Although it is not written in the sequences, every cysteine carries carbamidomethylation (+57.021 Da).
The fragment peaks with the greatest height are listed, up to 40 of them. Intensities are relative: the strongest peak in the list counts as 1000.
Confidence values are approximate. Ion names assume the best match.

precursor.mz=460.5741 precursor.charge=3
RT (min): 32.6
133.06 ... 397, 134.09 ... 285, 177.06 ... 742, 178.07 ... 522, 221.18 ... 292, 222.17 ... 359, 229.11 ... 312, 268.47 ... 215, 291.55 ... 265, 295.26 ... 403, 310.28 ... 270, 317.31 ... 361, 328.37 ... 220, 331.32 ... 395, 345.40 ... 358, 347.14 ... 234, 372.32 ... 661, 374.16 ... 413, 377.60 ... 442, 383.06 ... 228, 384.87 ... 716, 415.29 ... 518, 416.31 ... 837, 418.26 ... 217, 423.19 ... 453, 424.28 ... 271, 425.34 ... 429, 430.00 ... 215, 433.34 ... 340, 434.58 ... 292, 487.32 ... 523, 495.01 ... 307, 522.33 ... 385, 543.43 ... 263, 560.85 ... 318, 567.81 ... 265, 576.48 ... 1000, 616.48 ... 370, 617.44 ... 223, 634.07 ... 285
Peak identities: 374.16 -> y3, 487.32 -> y4, 616.48 -> y5, 377.60 -> y6^2+, 576.48 -> y9^2+, 384.87 -> y9^3+, 634.07 -> y10^2+, 423.19 -> y10^3+, 229.11 -> b2, 383.06 -> b6^2+, 560.85 -> b9^2+
Ranking:
1. LDHFNHEINIK (secure, 99%)
Mods: none
Molecular formula: C62H94N18O18
Theoretical neutral mass: 1378.6993 Da
Precursor error: +0.8 ppm
Explained intensity: 32%
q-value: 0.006
Observed mass: 1378.700 Da
Cleavage: one end was not made by the enzyme

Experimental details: The sample was taken from Saccharomyces cerevisiae. Sample details: material: cells; medium: synthetic complete medium (SILAC light/heavy); time: early logarithmic phase. enzyme=trypsin. Mass spectrometer: LTQ Orbitrap Velos. Fragmentation method: CID. MS2 resolution: low (0.5 m/z tolerance).